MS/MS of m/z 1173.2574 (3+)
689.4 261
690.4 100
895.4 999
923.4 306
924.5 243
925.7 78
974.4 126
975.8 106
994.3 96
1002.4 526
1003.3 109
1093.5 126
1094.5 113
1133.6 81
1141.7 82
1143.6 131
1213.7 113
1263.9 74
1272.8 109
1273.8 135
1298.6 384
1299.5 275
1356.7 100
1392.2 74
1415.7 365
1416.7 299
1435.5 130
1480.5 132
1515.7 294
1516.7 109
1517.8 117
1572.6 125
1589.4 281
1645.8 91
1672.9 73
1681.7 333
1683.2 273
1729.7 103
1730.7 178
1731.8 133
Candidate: [TMT6plex]-LFC[Carbamidomethyl]SADAVC[Carbamidomethyl]FDVDSTVIREEGIDELAK[TMT6plex] (confidence 90%)
Modifications: a TMT 6/10/11-plex tag on the N-terminus, carbamidomethylation on C3, carbamidomethylation on C9 and a TMT 6/10/11-plex tag on K27
Molecular formula: C147[13C]8H247N35[15N]2O51S2
Cleavages seen: 8 of 26
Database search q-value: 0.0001
Protein: Phosphoserine phosphatase (Psph, Q99LS3)
Taxon: Mus musculus
Neutral mass: 3516.750 Da
Assigned peaks:
y4: 689.4
y4 13C: 690.4
y14++: 895.4
b6: 923.4
y7: 974.4
b7: 994.3
y16++: 1002.4
b8: 1093.5
b18++: 1143.6
b20++: 1272.8
y21++: 1298.6
b11: 1515.7
b11 13C: 1516.7
b13: 1729.7

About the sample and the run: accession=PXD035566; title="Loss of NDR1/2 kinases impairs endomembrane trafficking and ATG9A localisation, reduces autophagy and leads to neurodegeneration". The sample derives from Mus musculus. Sample details: strain: C57BL/6J background; material: hippocampus; time: postnatal day 20; extract: total proteome (phospho-enrichment flow-through), high-pH reversed-phase fraction; tmt mix: 5 control and 5 Ndr1/2 double knockout hippocampi; fraction: high-pH fraction 4. Digestion was done with trypsin. The fragmentation method was CID, and the measurements were made on Orbitrap Eclipse. Fragment m/z values are accurate only to about 0.5.